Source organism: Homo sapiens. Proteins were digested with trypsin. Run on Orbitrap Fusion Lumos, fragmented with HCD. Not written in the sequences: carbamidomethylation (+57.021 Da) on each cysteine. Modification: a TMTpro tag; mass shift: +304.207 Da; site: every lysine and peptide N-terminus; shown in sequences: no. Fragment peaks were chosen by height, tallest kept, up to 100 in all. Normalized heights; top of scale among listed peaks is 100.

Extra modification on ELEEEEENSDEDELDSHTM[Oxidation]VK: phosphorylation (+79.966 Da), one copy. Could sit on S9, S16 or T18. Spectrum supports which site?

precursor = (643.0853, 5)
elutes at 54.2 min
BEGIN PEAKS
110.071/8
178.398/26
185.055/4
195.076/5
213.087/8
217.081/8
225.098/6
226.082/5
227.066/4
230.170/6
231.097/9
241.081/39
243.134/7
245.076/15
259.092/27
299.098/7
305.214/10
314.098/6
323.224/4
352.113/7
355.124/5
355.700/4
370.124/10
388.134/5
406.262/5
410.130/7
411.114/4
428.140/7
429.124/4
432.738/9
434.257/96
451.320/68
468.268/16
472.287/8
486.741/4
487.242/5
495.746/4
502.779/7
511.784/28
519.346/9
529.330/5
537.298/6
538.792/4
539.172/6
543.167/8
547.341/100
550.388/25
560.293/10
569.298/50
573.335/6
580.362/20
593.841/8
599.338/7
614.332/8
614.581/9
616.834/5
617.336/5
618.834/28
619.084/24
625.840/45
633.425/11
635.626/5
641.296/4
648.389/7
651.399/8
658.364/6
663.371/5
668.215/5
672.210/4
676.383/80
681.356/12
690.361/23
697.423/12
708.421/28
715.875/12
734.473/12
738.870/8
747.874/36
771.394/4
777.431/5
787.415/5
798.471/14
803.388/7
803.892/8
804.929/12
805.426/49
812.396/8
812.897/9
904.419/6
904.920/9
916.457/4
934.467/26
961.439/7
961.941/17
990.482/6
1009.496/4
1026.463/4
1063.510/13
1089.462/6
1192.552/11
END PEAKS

The evidence from y(7)++ at 569.298, y(8)++ at 625.840 and y(10)++ at 747.874 fits S9 and not S16. The ion evidence from y(7)++ at 569.298, y(8)++ at 625.840 and y(10)++ at 747.874 matches a modified S9 and not a modification on T18. Site = S9; peptide = ELEEEEENS[Phospho]DEDELDSHTM[Oxidation]VK.

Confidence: 0.90
Also possible: ELEEEEENSDEDELDS[Phospho]HTM[Oxidation]VK, probability 0.10
Matched peaks for the leading candidate: H immonium 110.07; int. DE-CO 217.08; int. SH 225.10; int. DE-H2O 227.07; int. EE-CO 231.10; int. EE-H2O 241.08; int. LE 243.13; int. DE 245.08; int. EE 259.09; whole tag 305.21; int. EEE-H2O 370.12; int. EEE 388.13; a(1) 406.26; b(1) 434.26; y(1) 451.32; y(5)++ 468.27; y(6)-H2O++ 502.78; y(6)++ 511.78; a(2) 519.35; b(2)-H2O 529.33; y(7)-CH4SO++ 537.30; b(2) 547.34; y(2) 550.39; y(7)-H2O++ 560.29; y(7)++ 569.30; y(8)-CH4SO++ 593.84; y(8)-H2O++ 616.83; y(8)-H2O++ 13C 617.34; y(8)++ 625.84; y(3)-CH4SO 633.43; a(3) 648.39; y(9)-CH4SO++ 658.36; b(3) 676.38; y(9)-H2O++ 681.36; y(9)++ 690.36; y(3) 697.42; y(10)-CH4SO++ 715.88; y(4)-CH4SO 734.47; y(10)-H2O++ 738.87; y(10)++ 747.87; a(4) 777.43; b(4)-H2O 787.42; y(4) 798.47; y(11)-H2O++ 803.39; y(11)-H2O++ 13C 803.89; b(4) 805.43; y(11)++ 812.40; y(11)++ 13C 812.90; y(13)-H3PO4++ 904.42; y(13)-H3PO4++ 13C 904.92; b(5)-H2O 916.46; b(5) 934.47; y(14)-H3PO4++ 961.44; y(14)-H3PO4++ 13C 961.94; b(6) 1063.51; b(7) 1192.55